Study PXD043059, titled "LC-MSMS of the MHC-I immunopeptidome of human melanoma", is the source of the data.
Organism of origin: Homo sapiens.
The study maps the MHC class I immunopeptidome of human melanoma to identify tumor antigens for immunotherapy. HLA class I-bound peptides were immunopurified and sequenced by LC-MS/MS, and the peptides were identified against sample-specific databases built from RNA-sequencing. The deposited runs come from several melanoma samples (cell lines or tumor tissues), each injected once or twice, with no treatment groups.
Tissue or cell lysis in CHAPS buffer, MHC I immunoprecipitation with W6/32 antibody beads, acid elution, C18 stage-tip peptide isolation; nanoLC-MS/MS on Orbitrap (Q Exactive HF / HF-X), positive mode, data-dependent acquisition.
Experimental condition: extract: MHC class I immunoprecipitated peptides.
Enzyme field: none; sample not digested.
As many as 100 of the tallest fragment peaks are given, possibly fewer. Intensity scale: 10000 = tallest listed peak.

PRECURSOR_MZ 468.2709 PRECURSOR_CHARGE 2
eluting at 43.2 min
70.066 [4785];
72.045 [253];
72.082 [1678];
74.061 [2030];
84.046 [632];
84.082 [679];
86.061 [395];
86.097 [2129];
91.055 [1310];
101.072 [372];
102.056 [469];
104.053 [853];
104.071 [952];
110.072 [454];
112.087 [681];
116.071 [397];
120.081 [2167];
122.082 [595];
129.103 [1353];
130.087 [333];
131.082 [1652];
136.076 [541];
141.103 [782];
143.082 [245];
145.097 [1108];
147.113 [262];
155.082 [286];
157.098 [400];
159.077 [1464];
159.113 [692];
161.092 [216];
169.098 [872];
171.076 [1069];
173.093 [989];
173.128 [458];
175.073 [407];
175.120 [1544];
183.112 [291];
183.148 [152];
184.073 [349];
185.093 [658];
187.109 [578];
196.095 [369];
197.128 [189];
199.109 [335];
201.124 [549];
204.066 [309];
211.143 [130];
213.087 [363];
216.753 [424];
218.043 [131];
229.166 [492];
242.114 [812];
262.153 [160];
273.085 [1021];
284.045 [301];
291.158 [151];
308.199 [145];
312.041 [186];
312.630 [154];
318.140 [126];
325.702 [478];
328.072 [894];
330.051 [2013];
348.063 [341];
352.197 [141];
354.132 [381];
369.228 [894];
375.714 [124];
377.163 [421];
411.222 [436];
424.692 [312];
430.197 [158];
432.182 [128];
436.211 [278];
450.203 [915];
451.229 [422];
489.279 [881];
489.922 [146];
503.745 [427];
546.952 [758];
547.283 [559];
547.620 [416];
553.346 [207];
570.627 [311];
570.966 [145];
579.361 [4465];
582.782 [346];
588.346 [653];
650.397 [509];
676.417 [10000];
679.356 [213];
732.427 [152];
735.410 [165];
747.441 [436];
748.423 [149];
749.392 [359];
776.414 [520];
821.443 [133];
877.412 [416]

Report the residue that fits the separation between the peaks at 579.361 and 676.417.
With a residue mass of 97.053, proline (P) matches the gap of 97.056.

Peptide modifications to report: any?
No reportable modification.

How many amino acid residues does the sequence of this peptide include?
It has 9 residues.

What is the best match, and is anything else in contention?
TSAPPLPPR - near certain, 98%

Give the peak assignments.
175.120 -> y1, 369.228 -> y3, 579.361 -> y5, 676.417 -> y6, 747.441 -> y7, 352.197 -> y3-NH3, 171.076 -> b2-H2O, 242.114 -> b3-H2O, 436.211 -> b5-H2O, 74.061 -> a1, 161.092 -> a2, 308.199 -> internal PPL, 70.066 -> immonium P, 86.097 -> immonium L/I, 112.087 -> immonium R-NH3

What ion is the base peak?
m/z 676.417 represents y6, namely the last 6 residues (PPLPPR), charge 1+.

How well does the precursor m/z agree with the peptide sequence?
Computed m/z 468.2691, giving +3.9 ppm error.

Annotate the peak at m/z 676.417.
m/z 676.417: y6, the last 6 residues (PPLPPR), charge 1+.